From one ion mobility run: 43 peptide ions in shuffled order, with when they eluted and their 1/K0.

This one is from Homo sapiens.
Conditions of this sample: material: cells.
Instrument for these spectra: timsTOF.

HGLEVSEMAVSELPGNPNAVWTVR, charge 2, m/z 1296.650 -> 1/K0 1.338, RT 71.9 min
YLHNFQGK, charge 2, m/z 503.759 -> 1/K0 0.847, RT 11.4 min
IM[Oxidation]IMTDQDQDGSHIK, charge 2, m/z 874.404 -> 1/K0 1.112, RT 25.9 min
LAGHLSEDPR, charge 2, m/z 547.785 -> 1/K0 0.895, RT 10.7 min
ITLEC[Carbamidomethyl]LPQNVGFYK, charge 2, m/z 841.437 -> 1/K0 1.071, RT 65.8 min
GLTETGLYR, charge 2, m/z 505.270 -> 1/K0 0.847, RT 29.0 min
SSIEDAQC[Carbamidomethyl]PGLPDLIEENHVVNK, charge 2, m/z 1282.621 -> 1/K0 1.328, RT 57.5 min
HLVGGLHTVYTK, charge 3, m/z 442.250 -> 1/K0 0.816, RT 19.9 min
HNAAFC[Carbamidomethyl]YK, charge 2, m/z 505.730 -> 1/K0 0.848, RT 11.6 min
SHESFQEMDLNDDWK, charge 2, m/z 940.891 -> 1/K0 1.105, RT 45.8 min
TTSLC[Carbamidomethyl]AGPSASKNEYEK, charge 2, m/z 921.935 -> 1/K0 1.134, RT 14.5 min
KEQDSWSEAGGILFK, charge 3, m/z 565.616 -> 1/K0 0.851, RT 55.0 min
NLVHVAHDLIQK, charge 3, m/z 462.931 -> 1/K0 0.781, RT 33.0 min
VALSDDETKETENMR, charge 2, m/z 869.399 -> 1/K0 1.108, RT 20.2 min
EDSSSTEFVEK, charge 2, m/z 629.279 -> 1/K0 0.920, RT 17.1 min
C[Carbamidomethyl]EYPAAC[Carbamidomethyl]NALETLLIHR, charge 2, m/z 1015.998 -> 1/K0 1.196, RT 72.7 min
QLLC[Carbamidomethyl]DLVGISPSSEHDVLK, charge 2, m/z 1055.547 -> 1/K0 1.226, RT 65.2 min
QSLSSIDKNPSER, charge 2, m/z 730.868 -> 1/K0 0.991, RT 13.6 min
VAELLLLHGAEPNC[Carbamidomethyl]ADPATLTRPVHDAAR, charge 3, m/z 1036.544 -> 1/K0 1.142, RT 53.6 min
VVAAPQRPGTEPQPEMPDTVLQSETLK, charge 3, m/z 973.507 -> 1/K0 1.061, RT 51.6 min
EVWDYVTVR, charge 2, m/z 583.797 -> 1/K0 0.902, RT 54.0 min
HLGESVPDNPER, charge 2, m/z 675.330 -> 1/K0 0.961, RT 14.8 min
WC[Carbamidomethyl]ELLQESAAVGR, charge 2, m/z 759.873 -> 1/K0 1.025, RT 52.6 min
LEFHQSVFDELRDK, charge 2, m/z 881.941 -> 1/K0 1.147, RT 48.2 min
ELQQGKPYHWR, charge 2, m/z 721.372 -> 1/K0 0.997, RT 14.9 min
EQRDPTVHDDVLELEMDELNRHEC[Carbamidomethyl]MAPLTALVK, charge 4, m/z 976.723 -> 1/K0 1.092, RT 75.2 min
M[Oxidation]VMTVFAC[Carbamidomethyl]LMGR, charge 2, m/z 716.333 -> 1/K0 0.990, RT 77.7 min
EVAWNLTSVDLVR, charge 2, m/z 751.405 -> 1/K0 1.008, RT 72.7 min
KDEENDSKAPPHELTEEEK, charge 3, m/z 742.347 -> 1/K0 0.861, RT 8.9 min
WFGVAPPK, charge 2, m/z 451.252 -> 1/K0 0.809, RT 47.2 min
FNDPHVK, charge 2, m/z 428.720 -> 1/K0 0.796, RT 8.5 min
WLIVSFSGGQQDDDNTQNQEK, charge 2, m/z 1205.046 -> 1/K0 1.257, RT 64.9 min
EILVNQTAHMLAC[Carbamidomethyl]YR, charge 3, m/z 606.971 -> 1/K0 0.892, RT 53.4 min
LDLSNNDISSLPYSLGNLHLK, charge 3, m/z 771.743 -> 1/K0 1.046, RT 77.6 min
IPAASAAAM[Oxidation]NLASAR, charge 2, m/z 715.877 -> 1/K0 1.029, RT 34.6 min
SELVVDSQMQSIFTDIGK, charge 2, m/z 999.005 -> 1/K0 1.179, RT 80.0 min
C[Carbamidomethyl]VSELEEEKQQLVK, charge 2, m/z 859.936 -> 1/K0 1.135, RT 29.6 min
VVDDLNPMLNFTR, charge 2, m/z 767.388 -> 1/K0 1.019, RT 68.4 min
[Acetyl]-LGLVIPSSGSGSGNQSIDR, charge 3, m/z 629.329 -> 1/K0 0.911, RT 44.6 min
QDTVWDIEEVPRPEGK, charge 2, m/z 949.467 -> 1/K0 1.145, RT 51.7 min
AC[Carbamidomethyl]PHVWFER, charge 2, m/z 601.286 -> 1/K0 0.934, RT 34.2 min
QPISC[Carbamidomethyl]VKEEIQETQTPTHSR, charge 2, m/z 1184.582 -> 1/K0 1.301, RT 28.1 min
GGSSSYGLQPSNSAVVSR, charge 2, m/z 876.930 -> 1/K0 1.099, RT 29.0 min